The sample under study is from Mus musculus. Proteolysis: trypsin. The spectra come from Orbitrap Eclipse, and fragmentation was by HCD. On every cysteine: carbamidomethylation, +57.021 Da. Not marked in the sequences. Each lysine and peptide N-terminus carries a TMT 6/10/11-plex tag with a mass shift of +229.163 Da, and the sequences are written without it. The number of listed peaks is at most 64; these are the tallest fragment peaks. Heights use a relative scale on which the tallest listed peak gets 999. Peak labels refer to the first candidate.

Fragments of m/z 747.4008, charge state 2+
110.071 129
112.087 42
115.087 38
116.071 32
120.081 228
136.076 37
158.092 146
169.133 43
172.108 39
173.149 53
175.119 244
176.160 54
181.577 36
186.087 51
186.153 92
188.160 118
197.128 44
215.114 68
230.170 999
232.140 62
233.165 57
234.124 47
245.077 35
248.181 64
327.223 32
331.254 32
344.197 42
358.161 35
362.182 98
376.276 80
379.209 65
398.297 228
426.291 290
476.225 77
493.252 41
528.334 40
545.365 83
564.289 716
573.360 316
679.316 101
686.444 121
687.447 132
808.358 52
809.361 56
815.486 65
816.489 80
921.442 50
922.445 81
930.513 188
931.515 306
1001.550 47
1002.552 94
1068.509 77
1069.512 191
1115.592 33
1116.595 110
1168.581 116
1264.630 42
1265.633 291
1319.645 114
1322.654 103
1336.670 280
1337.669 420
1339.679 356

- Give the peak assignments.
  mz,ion
175.119,y1
232.140,y2
379.209,y3
493.252,y4
564.289,y5
679.316,y6
808.358,y7
921.442,y8
1068.509,y9
327.223,b1
426.291,b2
573.360,b3
686.444,b4
815.486,b5
930.513,b6
1001.550,b7
1115.592,b8
158.092,y1-NH3
215.114,y2-NH3
362.182,y3-NH3
476.225,y4-NH3
398.297,a2
545.365,a3
186.087,AN internal
245.077,ED internal
358.161,IED internal
112.087,immonium R-NH3
120.081,immonium F
230.170,whole tag

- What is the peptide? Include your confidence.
  PVFIEDANFGR [almost certain, 99%]

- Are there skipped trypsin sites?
  Zero.

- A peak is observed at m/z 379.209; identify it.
  Peak m/z 379.209 -> y3: the last 3 residues (FGR), charge 1+.